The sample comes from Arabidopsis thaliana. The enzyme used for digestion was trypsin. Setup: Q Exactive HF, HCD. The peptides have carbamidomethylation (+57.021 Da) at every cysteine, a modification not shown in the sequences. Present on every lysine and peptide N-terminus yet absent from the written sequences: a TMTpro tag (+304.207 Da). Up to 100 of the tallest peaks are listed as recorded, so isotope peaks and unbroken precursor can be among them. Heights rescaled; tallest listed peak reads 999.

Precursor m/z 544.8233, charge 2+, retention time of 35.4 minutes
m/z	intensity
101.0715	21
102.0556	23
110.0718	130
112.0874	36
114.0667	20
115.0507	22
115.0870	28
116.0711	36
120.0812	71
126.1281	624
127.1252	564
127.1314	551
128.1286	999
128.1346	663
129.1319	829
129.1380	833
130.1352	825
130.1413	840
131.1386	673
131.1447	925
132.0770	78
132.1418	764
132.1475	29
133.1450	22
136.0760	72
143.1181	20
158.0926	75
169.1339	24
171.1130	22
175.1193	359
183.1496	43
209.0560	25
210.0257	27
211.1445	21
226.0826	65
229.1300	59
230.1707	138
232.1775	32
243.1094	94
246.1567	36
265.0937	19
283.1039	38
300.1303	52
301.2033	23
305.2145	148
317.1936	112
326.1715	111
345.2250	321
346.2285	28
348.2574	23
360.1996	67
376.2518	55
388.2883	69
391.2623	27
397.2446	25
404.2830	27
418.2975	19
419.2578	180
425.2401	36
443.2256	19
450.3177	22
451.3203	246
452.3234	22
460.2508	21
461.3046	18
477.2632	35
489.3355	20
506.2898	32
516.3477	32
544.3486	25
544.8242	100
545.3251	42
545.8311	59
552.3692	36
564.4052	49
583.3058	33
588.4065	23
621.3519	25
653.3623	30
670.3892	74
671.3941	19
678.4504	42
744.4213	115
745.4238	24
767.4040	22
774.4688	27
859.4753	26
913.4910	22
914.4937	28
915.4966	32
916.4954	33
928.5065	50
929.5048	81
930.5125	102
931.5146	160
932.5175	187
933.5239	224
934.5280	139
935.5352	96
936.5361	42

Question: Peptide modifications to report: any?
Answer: No modifications to list.

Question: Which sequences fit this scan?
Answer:
  NPIDVAR, 0.98

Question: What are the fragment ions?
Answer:
ion	m/z
tag reporter	128.1286
tag reporter	131.1447
tag reporter	130.1413
tag reporter	129.1380
tag reporter	129.1319
tag reporter	130.1352
tag reporter	132.1418
tag reporter	131.1386
tag reporter	128.1346
tag reporter	126.1281
tag reporter	127.1252
tag reporter	127.1314
y1	175.1193
y3	345.2250
b1	419.2578
whole tag	305.2145
b4	744.4213
internal PID	326.1715
prec^2	544.8242
y1-NH3	158.0926
y6	670.3892
y2-NH3	229.1300
prec^2 M+1	545.3251
imm R-NH3	112.0874
y2	246.1567
internal PIDV	425.2401
y6-NH3	653.3623
tag reporter	132.1475
y3 M+1	346.2285
a1	391.2623
b4 M+1	745.4238
tag reporter	133.1450
y4	460.2508
y6 M+1	671.3941
y4-NH3	443.2256

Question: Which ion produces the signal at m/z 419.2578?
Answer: The peak at m/z 419.2578 is assigned to b1, which represents the first residue (N), charge 1+.

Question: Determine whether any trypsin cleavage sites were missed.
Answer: Count: 0.